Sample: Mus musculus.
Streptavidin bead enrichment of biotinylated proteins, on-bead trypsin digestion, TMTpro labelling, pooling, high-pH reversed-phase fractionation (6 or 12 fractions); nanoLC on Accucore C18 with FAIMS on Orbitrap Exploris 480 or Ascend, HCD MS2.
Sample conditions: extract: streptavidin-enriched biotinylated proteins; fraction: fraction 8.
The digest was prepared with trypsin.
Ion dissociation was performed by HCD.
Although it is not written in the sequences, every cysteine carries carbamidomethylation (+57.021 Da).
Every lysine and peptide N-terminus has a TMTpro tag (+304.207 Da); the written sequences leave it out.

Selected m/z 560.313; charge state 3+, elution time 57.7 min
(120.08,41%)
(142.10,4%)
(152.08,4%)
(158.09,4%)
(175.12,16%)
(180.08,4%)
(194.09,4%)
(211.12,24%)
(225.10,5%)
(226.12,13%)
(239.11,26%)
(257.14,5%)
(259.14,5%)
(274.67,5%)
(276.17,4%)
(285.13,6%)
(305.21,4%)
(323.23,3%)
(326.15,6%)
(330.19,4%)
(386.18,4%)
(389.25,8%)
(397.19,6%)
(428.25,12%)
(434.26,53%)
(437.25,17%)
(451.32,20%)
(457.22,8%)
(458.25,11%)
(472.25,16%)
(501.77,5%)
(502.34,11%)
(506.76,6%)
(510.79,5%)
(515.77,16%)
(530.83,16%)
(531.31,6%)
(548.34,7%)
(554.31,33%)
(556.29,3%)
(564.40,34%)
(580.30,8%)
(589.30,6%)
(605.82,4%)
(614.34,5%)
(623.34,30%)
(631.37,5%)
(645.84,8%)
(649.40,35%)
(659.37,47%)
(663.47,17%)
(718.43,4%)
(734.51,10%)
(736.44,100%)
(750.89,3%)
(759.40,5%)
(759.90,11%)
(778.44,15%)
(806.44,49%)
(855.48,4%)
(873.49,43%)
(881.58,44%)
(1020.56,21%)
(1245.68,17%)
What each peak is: y1 = 175.12, y2 = 276.17, y3 = 389.25, y4 = 502.34, y5 = 649.40, y6 = 736.44, y7 = 873.49, y7²⁺ = 437.25, y8 = 1020.56, y8²⁺ = 510.79, y10 = 1245.68, y10²⁺ = 623.34, b1 = 434.26, b2 = 531.31, b3 = 659.37, b4 = 806.44, b5²⁺ = 472.25, b6²⁺ = 515.77, b7²⁺ = 589.30, b8²⁺ = 645.84, y1-NH3 = 158.09, y2-NH3 = 259.14, y6-H2O = 718.43, y7-H2O = 855.48, y7-H2O²⁺ = 428.25, y10-H2O²⁺ = 614.34, b6-H2O²⁺ = 506.76, b7-H2O²⁺ = 580.30, a3 = 631.37, a4 = 778.44, precursor-H2O³⁺ = 554.31, HS internal = 225.10, PQ internal = 226.12, FH-CO internal = 257.14, FH internal = 285.13, F immonium = 120.08, whole tag = 305.21
ID: EPQFHSFIITR
Assignment confidence: 99%
Also possible: nothing close
Modifications: only the fixed ones | Chemical formula: C72[13C]7H120N18[15N]2O20 | Calculated mass: 1677.9163 Da | Bond coverage: 10 of 10 | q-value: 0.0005 | Taxon: Mus musculus | Order not fixed by the main ion series: none